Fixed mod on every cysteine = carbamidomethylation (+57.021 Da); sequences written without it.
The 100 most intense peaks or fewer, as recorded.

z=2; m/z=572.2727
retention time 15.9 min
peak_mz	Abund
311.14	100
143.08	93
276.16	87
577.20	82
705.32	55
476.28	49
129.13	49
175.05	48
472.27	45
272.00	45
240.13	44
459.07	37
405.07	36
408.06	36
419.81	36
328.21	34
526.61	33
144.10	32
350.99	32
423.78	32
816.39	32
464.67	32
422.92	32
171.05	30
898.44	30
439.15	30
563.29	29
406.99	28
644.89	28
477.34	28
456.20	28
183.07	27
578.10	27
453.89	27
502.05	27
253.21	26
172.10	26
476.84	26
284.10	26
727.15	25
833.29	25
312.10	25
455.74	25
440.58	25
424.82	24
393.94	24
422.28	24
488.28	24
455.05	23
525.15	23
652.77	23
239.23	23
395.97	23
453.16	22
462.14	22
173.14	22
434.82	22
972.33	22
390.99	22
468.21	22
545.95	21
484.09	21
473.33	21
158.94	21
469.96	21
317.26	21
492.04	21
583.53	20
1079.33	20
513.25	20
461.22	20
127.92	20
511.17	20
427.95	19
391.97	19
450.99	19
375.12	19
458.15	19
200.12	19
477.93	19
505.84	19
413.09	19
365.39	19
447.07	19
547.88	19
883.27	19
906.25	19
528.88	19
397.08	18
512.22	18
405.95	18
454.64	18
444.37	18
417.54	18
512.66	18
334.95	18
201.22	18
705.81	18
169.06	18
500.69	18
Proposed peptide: [Gln->pyro-Glu]-QAQQQTAETR
Conf.: 0.99
Modifications: cyclisation to pyroglutamate on the N-terminus; Elemental formula: C45H74N16O19; Precursor error: -0.7 ppm; Backbone bonds with an ion: 8 of 9; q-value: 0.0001; Precursor neutral mass: 1142.531 Da
Annotated peaks:
ion	m/z
y1	175.05
y2	276.16
y3	405.07
y4	476.28
y5	577.20
y6	705.32
y7	833.29
b2	183.07
b3	311.14
b4	439.15
parent-H2O++	563.29
y5 isotope	578.10

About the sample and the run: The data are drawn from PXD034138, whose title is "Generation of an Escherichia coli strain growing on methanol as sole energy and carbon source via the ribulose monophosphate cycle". The sample is from Escherichia coli. Protein cleavage by trypsin. For these measurements the instrument was Orbitrap Fusion Lumos. Low-resolution MS/MS; allow 0.5 m/z on fragment masses.